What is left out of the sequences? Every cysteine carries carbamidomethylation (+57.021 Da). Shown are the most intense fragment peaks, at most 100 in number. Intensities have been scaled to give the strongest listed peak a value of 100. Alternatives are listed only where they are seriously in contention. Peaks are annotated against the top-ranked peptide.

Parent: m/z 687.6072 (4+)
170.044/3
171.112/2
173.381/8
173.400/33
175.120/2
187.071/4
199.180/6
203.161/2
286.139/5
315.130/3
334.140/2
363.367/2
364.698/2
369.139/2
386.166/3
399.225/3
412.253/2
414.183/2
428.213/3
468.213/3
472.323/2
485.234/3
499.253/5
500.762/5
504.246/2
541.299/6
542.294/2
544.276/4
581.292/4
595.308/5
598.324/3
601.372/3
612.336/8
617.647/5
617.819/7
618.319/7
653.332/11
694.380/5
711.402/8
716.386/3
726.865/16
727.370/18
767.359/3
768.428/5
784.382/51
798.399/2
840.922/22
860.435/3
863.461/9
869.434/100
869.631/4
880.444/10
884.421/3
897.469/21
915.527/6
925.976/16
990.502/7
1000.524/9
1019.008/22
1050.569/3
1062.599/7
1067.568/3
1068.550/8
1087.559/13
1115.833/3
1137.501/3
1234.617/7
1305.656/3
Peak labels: 175.120 y1, 472.323 y4, 601.372 y5, 716.386 y6, 863.461 y7, 1000.524 y8, 500.762 y8^2, 1087.559 y9, 544.276 y9^2, 1234.617 y10, 617.819 y10^2, 1305.656 y11, 653.332 y11^2, 726.865 y12^2, 784.382 y13^2, 840.922 y14^2, 869.434 y15^2, 925.976 y16^2, 617.647 y16^3, 990.502 y17^2, 1019.008 y18^2, 1068.550 y19^2, 412.253 b4, 541.299 b5, 612.336 b6, 711.402 b7, 768.428 b8, 897.469 b9, 1067.568 b11, 860.435 y15-H2O^2, 595.308 b6-NH3, 694.380 b7-NH3, 880.444 b9-NH3, 199.180 a2, 171.112 int AV, 187.071 int GE, 286.139 int VGE, 315.130 int ANE, 334.140 int DFA, 386.166 int ANEA, 399.225 int VGEI, 428.213 int IANE, 618.319 y10^2+i, 727.370 y12^2+i
Plausible peptides:
#1 IIANEAVGEIGLDFAFSHFDELLAR: almost certain
Formula: C126H191N31O38
Theoretical neutral mass: 2746.3966 Da
Precursor error: +1.1 ppm
Backbone bonds with an ion: 19 of 24
Species: Ferrimicrobium acidiphilum
Precursor neutral mass: 2746.400 Da
Residues the ladder does not order: I1-N4, L22-A24

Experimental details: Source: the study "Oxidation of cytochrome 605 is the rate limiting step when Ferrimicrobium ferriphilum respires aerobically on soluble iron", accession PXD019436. The sample material stems from Ferrimicrobium acidiphilum DSM 19497. Sample conditions: run type: fraction series; strain: DSM 19497; material: cells; fraction: basic reverse phase fraction 03. The digestion used trypsin. These are HCD spectra acquired on Orbitrap Fusion.